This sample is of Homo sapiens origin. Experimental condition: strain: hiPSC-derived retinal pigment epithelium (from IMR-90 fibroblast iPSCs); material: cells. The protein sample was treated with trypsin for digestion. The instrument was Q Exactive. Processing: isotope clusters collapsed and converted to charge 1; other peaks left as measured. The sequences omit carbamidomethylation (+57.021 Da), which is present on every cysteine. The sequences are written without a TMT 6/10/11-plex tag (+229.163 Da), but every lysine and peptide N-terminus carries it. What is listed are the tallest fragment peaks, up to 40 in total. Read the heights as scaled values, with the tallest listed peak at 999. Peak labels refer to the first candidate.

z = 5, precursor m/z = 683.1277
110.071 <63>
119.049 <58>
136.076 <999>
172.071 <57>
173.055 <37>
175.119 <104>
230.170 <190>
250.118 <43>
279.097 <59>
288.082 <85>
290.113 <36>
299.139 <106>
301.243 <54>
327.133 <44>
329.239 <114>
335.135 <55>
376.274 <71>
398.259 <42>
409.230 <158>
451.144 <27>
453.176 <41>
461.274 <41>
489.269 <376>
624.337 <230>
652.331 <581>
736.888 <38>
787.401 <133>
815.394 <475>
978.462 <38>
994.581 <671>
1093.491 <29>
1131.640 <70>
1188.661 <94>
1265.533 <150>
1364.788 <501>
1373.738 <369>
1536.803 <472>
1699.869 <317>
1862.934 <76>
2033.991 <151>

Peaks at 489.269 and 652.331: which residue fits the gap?
The peaks are 163.062 apart, matching tyrosine (Y) with residue mass 163.063.

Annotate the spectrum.
mz,ion
175.119,y1 +R
409.230,y3 +PH
994.581,y6 +PMK
1131.640,y7 +H
1188.661,y8 +G
1373.738,y10 +GQ
1536.803,y11 +Y
1699.869,y12 +Y
1862.934,y13 +Y
2033.991,y15 +GN
329.239,b1 +V
489.269,b2 +C
652.331,b3 +Y
815.394,b4 +Y
978.462,b5 +Y
1093.491,b6 +D
1265.533,b8 +GD
301.243,a1
461.274,a2
624.337,a3
787.401,a4
172.071,int. GN
173.055,int. DG
279.097,int. YD
288.082,int. DGD
299.139,int. YY-CO
327.133,int. YY
335.135,int. GNY
451.144,int. YDGD
110.071,H immonium
136.076,Y immonium
230.170,intact tag

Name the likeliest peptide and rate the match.
* VCYYYDGDIGNYYYGQGHPMKPHR (99%)

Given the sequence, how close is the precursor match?
Theory gives m/z 683.1274; the error is then +0.4 ppm.